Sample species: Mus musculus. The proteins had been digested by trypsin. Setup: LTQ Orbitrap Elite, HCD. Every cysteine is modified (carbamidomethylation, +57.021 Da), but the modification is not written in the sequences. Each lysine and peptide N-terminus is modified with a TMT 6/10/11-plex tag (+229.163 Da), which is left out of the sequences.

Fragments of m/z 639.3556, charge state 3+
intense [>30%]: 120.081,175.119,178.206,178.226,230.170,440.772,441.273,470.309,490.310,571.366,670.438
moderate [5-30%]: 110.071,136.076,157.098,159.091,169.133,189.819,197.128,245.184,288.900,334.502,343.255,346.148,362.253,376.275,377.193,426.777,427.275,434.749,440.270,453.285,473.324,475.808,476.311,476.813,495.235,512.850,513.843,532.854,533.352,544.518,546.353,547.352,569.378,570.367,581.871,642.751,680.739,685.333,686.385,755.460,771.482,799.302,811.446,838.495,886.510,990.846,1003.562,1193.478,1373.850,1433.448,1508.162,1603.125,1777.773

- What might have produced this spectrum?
  ILDVTDQM(+15.99)WVPVVR
Probability correct: 99%

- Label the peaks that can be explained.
  159.09: imm(W), 175.12: y1, 230.17: tag ion, 343.26: b1, 453.29: y4-NH3, 470.31: y4, 569.38: y5, 571.37: b3, 670.44: b4, 755.46: y6, 771.48: b5, 838.50: y7-CH4SO, 886.51: b6